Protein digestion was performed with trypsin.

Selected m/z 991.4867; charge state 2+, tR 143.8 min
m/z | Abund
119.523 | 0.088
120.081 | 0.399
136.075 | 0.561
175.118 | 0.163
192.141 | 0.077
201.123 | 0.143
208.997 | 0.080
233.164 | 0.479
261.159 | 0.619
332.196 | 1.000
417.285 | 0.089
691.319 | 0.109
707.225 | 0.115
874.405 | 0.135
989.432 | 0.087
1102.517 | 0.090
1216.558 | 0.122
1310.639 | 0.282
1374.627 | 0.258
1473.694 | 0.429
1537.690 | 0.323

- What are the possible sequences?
  FLAIYGTNLDEFYM[+15.9949]IR
Match confidence: 99%

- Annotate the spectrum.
  332.196 = b3; 261.159 = b2; 136.075 = Y immonium; 233.164 = a2; 1473.694 = y12-CH4SO; 120.081 = F immonium; 1537.690 = y12; 1374.627 = y11; 175.118 = y1; 874.405 = y6; 1216.558 = y9; 1102.517 = y8; 989.432 = y7

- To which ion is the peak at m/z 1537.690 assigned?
  m/z: 1537.690 | Ion: y12 | Description: the last 12 residues (YGTNLDEFYMIR), charge 1+

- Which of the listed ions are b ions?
  b2 and b3.

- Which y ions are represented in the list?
  y1, y6, y7, y8, y9, y11 and y12.

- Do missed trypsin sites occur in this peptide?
  No.